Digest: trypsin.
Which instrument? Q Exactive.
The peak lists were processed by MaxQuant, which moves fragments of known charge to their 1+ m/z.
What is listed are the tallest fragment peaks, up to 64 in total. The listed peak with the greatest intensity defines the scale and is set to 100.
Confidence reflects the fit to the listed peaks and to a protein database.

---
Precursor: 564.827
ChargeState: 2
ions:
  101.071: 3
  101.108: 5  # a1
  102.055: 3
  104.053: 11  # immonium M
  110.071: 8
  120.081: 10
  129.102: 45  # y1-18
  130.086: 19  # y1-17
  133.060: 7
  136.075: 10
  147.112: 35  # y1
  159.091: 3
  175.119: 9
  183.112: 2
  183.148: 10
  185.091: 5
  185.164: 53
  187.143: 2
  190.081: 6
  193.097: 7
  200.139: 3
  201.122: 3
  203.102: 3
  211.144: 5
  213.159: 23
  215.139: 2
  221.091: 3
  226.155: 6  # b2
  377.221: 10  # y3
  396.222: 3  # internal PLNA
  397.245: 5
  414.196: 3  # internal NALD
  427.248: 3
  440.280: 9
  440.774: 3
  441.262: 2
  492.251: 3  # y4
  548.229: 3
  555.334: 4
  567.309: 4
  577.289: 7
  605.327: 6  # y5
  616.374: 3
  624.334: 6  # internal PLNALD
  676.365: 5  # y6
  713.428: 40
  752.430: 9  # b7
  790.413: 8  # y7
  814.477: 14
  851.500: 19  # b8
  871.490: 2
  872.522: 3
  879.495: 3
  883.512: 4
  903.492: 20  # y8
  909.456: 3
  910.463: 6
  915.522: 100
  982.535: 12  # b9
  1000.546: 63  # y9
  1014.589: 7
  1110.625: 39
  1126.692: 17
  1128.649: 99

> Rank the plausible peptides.
- KPLNALDVMK	very high